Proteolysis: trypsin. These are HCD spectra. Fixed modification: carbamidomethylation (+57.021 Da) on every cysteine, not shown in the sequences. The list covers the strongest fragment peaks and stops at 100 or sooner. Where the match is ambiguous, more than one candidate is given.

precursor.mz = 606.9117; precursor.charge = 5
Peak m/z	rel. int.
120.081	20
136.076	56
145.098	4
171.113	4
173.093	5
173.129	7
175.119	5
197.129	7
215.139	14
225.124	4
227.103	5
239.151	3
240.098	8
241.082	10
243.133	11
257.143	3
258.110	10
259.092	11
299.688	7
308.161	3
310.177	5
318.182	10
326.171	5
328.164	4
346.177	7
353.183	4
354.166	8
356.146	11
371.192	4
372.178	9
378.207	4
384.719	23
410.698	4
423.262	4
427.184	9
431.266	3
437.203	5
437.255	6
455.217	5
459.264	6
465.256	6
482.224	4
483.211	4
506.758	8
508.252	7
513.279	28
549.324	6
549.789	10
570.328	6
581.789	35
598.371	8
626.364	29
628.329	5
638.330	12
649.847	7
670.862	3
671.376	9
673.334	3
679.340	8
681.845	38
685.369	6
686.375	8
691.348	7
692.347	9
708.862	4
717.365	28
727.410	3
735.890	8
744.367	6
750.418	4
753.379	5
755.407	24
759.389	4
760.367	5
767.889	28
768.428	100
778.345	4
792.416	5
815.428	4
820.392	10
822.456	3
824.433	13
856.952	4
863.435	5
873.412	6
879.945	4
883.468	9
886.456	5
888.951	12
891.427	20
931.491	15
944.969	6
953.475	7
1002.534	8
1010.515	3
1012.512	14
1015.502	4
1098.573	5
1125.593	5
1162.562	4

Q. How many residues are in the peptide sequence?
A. 25 residues.

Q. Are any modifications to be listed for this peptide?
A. Yes, oxidation on M23.

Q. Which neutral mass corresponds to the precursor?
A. In daltons, 3029.522, from (m/z − 1.00728) × 5.

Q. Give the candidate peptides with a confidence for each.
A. VREQLEQELEELTASLFEEAHKM(ox)VR (prob. 99%)

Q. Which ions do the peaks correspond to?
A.
ion	m/z
y1 +R	175.119
y4 +KM(ox)V	549.324
y5 +H	686.375
y7 +EA	886.456
y8 +E	1015.502
y8(2+)	508.252
y9 +F	1162.562
y9(2+)	581.789
y10(2+) +L	638.330
y11(2+) +S	681.845
y12(2+) +A	717.365
y13(2+) +T	767.889
y14(2+) +L	824.433
y15(2+) +E	888.951
y16(2+) +E	953.475
b4	513.279
b4(2+)	257.143
b5 +L	626.364
b6 +E	755.407
b6(2+)	378.207
b7 +Q	883.468
b8 +E	1012.512
b8(2+)	506.758
b9 +L	1125.593
b11(2+) +EE	692.347
y7-64	822.456
y9-64	1098.573
y9-64(2+)	549.789
y11-64(2+)	649.847
y11-17(2+)	673.334
y12-64(2+)	685.369
y13-64(2+)	735.890
y14-18(2+)	815.428
y15-64(2+)	856.952
y15-18(2+)	879.945
y16-17(2+)	944.969
b2-17	239.151
a5	598.371
a6	727.410
EQL-18 internal	353.183
ELE-18 internal	354.166
EQL internal	371.192
ELE internal	372.178
imm F	120.081